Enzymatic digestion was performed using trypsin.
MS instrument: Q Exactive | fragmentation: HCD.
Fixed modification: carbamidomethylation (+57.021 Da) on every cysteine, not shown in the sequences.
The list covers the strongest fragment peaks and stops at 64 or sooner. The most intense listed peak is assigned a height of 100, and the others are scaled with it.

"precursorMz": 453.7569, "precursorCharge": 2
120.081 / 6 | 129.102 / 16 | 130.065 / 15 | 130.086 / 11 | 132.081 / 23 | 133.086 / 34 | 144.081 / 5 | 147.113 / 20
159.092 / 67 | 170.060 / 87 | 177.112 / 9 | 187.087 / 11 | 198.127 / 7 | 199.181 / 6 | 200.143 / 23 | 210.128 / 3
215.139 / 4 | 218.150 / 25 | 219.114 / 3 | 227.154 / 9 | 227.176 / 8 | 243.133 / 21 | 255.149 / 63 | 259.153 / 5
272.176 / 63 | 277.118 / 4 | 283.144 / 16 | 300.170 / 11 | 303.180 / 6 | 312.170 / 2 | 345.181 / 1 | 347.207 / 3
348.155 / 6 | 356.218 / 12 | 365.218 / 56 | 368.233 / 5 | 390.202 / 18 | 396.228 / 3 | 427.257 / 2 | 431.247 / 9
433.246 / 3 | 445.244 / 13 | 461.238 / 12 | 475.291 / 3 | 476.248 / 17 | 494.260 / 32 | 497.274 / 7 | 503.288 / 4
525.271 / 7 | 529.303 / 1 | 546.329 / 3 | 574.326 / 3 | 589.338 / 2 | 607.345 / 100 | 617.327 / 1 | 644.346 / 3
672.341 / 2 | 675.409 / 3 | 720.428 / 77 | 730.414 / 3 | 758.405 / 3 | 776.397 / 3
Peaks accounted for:
* 607.35 = y5
* 720.43 = y6
* 159.09 = imm. W
* 272.18 = a2
* 365.22 = y3
* 494.26 = y4
* 218.15 = y2
* 243.13 = internal-LE
* 147.11 = y1
* 390.20 = internal-LEF
* 476.25 = y4-H2O
* 129.10 = y1-H2O
* 445.24 = precursor-NH3++
* 356.22 = internal-LLE
* 461.24 = internal-LEFA
* 300.17 = b2
* 130.09 = y1-NH3
* 227.18 = internal-LL
* 120.08 = imm. F
* 348.16 = internal-EFA
* 199.18 = internal-LL-CO
* 503.29 = internal-LLEF
* 277.12 = internal-EF
* 215.14 = internal-LE-CO
* 219.11 = internal-FA
* 347.21 = y3-H2O
* 589.34 = y5-H2O
Likeliest peptide: WLLEFAK
Chance of being right: 0.99
Modified residues: none | Mass error: -2.0 ppm | Backbone bonds with an ion: 6 of 6 | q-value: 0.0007 | Order not shown by the fragments: none